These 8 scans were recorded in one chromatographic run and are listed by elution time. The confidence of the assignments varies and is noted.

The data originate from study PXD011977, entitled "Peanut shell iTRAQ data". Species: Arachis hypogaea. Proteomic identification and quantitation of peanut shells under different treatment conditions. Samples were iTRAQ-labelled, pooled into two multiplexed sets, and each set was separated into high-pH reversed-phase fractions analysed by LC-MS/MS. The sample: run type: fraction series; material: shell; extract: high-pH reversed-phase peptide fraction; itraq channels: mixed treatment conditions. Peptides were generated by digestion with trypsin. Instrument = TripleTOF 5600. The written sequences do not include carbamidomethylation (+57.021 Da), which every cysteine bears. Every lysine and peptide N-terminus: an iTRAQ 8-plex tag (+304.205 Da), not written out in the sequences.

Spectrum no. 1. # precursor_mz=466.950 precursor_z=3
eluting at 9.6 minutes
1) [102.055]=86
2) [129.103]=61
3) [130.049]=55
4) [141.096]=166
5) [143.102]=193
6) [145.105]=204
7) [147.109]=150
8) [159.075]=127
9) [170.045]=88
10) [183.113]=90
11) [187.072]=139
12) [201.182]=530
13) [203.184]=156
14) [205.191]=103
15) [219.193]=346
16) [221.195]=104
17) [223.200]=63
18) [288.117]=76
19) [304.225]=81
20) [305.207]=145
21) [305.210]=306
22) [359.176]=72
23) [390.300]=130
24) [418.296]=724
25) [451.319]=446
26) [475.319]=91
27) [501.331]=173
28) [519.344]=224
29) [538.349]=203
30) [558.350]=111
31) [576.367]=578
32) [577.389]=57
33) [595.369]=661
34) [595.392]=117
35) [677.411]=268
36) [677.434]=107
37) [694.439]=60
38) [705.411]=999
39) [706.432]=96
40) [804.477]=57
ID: LTGEVGSK (very strong)
Protein: phosphopyruvate hydratase (Ahy_A06g027922, A0A445CQ67)
Stretches of unproven order: none
Fragment ions:
102.055	immonium E
159.075	internal-TG
187.072	internal-GE
288.117	internal-TGE
305.210	whole tag
390.300	a1
418.296	b1
451.319	y1
501.331	b2-H2O
519.344	b2
538.349	y2
558.350	b3-H2O
576.367	b3
595.369	y3
677.411	y4-NH3
694.439	y4
705.411	b4
804.477	b5

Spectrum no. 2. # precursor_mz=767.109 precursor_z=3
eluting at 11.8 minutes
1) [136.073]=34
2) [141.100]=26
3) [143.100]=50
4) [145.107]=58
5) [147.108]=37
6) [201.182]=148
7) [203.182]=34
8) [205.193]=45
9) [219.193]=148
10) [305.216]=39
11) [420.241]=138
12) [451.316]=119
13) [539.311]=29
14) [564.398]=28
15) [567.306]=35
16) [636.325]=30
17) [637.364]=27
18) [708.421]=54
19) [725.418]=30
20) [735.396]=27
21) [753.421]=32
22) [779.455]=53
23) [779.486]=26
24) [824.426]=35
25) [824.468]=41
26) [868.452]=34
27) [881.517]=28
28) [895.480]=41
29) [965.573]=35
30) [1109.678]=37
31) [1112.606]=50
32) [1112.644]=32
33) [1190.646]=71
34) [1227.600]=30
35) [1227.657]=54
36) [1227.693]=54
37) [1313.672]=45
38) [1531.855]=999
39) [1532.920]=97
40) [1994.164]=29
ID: KVEGSPPDGMELK (strong)
Stretches of unproven order: K1-S5, P6-D8, G9-E11
Fragment ions:
451.316	y1
564.398	y2
868.452	b11++
881.517	y5
1109.678	b5
1190.646	y8

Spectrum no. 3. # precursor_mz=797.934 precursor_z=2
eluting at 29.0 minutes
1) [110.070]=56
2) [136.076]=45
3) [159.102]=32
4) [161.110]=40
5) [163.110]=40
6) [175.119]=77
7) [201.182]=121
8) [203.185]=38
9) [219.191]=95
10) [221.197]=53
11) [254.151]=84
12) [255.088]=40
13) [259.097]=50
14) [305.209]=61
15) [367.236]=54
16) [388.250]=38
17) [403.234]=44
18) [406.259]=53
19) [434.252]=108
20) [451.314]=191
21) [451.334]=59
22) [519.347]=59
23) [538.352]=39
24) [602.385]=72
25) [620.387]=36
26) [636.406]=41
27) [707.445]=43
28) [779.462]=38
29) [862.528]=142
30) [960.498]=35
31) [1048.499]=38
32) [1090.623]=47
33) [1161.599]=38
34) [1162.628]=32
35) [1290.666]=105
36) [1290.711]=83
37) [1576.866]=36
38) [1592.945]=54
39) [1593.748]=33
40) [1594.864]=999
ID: ELSTLQSELDR (moderate) or ELSTPSHHARR (very weak)
More than one sequence is compatible with the scan.
Fragment ions, assuming the first:
175.119	y1
403.234	y3
406.259	a1
434.252	b1
519.347	a2
1161.599	y10
1594.864	precursor

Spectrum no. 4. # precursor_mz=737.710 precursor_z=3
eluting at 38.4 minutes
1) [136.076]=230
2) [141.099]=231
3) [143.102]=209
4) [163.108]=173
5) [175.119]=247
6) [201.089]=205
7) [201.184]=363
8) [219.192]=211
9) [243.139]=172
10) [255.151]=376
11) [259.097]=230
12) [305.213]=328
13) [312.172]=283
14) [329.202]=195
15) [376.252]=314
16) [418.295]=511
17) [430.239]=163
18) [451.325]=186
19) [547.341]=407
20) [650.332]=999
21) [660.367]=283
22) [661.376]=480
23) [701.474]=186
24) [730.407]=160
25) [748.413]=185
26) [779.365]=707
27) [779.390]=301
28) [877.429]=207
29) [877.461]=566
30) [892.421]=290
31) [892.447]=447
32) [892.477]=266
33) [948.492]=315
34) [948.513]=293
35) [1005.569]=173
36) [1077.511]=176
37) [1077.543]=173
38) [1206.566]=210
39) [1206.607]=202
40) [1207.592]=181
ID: LENSEAEEILEGYTGPR (very strong)
Stretches of unproven order: G12-Y13, T14-P16
Fragment ions:
136.076	immonium Y
175.119	y1
305.213	whole tag
312.172	y3-NH3
418.295	b1
430.239	y4
547.341	b2
650.332	y6
661.376	b3
730.407	b4-H2O
748.413	b4
779.365	y7
877.461	b5
892.447	y8
948.492	b6
1077.543	b7
1206.566	b8

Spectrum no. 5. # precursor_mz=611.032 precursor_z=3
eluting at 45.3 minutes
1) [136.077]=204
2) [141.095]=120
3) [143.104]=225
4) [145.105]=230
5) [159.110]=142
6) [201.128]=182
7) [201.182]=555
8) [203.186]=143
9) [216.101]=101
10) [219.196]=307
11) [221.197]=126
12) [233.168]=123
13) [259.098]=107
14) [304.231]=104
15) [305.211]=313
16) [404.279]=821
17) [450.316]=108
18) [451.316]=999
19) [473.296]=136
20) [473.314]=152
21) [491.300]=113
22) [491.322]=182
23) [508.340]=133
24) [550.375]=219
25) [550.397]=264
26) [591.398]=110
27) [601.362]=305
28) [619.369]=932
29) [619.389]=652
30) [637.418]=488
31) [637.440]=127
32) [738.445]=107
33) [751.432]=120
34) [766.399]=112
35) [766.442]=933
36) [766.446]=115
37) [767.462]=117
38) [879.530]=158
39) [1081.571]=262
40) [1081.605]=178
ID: VSQFISDLSVK (very strong)
Stretches of unproven order: S6-D7
Fragment ions:
305.211	whole tag
404.279	b1
451.316	y1
473.296	b2-H2O
491.322	b2
550.397	y2
601.362	b3-H2O
619.369	b3
637.418	y3
738.445	a4
766.442	b4
879.530	b5
1081.571	b7

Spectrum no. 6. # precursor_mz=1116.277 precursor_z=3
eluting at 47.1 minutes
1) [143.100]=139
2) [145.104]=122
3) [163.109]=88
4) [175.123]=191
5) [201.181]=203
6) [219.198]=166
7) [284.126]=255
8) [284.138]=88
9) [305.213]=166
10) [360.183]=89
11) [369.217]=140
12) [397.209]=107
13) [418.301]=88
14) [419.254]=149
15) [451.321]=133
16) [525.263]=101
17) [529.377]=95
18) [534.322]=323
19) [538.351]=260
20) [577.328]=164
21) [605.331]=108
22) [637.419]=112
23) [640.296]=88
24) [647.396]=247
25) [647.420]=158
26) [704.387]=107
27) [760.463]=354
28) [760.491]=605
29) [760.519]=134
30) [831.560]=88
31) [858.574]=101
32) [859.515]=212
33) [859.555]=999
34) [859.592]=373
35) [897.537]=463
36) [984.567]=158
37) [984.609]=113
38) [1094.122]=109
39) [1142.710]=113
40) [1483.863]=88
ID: TQILVPADIQDSSASASNFLSPYVSK (strong)
Stretches of unproven order: T1-Q2, P6-L20, P22-Y23
Fragment ions:
284.126	internal-PAD
305.213	whole tag
397.209	internal-PADI
451.321	y1
534.322	b2
538.351	y2
637.419	y3
640.296	internal-PADIQD
647.396	b3
760.491	b4
831.560	a5
859.555	b5
897.537	y5
984.567	y6

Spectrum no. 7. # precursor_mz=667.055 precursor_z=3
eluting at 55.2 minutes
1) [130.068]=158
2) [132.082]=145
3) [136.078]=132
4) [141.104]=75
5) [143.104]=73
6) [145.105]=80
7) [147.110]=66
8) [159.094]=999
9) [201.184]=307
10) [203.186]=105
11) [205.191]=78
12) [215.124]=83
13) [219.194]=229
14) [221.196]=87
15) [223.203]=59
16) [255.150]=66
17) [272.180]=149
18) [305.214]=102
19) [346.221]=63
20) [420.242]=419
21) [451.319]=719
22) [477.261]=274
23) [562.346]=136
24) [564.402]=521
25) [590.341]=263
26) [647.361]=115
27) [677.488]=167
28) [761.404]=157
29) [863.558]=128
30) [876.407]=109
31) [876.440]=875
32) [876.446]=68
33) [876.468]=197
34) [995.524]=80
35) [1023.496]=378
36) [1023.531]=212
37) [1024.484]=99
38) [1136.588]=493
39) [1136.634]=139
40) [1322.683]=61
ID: DGLGNDFLWLLK (very strong)
Stretches of unproven order: none
Fragment ions:
159.094	immonium W
305.214	whole tag
420.242	b1
451.319	y1
477.261	b2
562.346	a3
564.402	y2
590.341	b3
647.361	b4
677.488	y3
761.404	b5
863.558	y4
876.440	b6
1023.496	b7
1136.588	b8
1322.683	b9

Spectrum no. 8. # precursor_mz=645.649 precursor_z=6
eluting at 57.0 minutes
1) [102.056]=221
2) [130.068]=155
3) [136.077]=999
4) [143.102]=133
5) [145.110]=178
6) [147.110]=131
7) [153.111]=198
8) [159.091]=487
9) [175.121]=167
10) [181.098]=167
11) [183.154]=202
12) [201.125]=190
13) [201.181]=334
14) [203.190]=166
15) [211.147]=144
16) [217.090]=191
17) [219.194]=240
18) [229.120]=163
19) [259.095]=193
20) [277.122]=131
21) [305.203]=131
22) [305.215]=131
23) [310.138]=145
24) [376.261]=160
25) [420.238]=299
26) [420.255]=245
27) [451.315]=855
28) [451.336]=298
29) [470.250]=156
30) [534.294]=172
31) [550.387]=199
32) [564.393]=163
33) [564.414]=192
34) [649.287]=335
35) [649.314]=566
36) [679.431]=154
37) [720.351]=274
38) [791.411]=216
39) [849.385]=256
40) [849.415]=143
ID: DNDAEPTEFEETAAQYLFDLENTNQDLK (strong)
Protein: 40S ribosomal protein S7 (Ahy_A04g017107, A0A445DA11)
Stretches of unproven order: N2-D3, P6-Q25
Fragment ions:
136.077	immonium Y
420.238	b1
451.315	y1
564.393	y2
649.314	b3
679.431	y3
720.351	b4
849.385	b5